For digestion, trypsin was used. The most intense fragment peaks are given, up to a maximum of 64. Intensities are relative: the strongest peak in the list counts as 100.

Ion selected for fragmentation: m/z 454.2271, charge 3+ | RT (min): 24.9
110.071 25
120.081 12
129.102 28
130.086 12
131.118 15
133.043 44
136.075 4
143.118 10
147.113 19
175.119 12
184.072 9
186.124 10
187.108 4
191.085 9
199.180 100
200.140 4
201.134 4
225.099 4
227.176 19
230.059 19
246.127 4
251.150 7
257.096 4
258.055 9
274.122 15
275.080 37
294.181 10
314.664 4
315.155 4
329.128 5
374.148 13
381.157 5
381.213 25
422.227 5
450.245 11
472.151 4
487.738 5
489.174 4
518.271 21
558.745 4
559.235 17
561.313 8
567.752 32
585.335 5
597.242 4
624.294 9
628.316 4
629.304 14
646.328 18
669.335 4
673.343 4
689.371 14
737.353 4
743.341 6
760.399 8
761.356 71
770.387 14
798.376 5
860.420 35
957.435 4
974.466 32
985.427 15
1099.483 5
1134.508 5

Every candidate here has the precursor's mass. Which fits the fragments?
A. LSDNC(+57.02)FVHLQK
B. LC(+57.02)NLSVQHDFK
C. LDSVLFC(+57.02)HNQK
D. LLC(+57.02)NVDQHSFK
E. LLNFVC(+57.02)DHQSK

Selected: D, LLC(+57.02)NVDQHSFK. Compare the matched b and y ions: 2 for A, 5 for B, 2 for C, 13 for D and 5 for E.

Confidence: 0.99
Peak assignments: {"immonium H": 110.071, "immonium F": 120.081, "y1-H2O+": 129.102, "y1-NH3+": 130.086, "immonium C(cam)": 133.043, "y1+": 147.113, "a2+": 199.180, "internal-HS": 225.099, "b2+": 227.176, "internal-LC(+57.02)-CO": 246.127, "internal-LC(+57.02)": 274.122, "internal-C(+57.02)N": 275.080, "y2+": 294.181, "y5-H2O++": 314.664, "y5-NH3++": 315.155, "internal-C(+57.02)NV": 374.148, "y3+": 381.213, "y8++": 487.738, "internal-C(+57.02)NVD": 489.174, "y4+": 518.271, "y9-H2O++": 558.745, "y9-NH3++": 559.235, "y9++": 567.752, "y10++": 624.294, "y5-H2O+": 628.316, "y5-NH3+": 629.304, "y5+": 646.328, "y6-H2O+": 743.341, "y6+": 761.356, "y7+": 860.420, "y8-NH3+": 957.435, "y8+": 974.466, "y9+": 1134.508}